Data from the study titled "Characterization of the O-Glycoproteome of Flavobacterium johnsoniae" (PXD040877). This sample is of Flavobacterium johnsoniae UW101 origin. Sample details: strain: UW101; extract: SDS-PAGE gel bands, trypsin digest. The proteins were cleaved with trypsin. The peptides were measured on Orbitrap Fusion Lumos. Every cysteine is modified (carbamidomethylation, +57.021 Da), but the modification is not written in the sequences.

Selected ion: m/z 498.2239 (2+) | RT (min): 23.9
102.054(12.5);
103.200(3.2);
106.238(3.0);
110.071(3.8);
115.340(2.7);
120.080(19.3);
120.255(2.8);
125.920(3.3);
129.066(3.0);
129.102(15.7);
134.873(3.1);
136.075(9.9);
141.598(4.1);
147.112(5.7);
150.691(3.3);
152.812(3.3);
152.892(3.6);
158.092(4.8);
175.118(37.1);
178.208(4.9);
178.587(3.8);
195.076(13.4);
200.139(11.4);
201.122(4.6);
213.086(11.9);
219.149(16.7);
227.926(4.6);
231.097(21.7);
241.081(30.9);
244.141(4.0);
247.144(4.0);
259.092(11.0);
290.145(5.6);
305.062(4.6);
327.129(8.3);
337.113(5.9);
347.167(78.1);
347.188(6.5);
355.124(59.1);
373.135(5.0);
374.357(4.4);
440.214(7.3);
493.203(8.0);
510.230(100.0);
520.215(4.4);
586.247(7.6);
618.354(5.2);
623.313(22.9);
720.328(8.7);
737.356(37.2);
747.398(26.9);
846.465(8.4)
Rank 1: EENLYGDR
Confidence in the match: 0.99
Theoretical neutral mass: 994.4356 Da
Precursor mass error: -2.3 ppm
Share of listed intensity explained: 64%
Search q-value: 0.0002
Organism: Flavobacterium johnsoniae
Precursor neutral mass: 994.433 Da
Stretches of unproven order: none
Fragment assignments:
  175.12 y1 +R
  290.15 y2 +D
  347.17 y3 +G
  510.23 y4 +Y
  623.31 y5 +L
  737.36 y6 +N
  259.09 b2 +EE
  373.14 b3 +N
  158.09 y1-NH3
  493.20 y4-NH3
  720.33 y6-NH3
  241.08 b2-H2O
  355.12 b3-H2O
  102.05 a1
  231.10 a2
  136.08 imm Y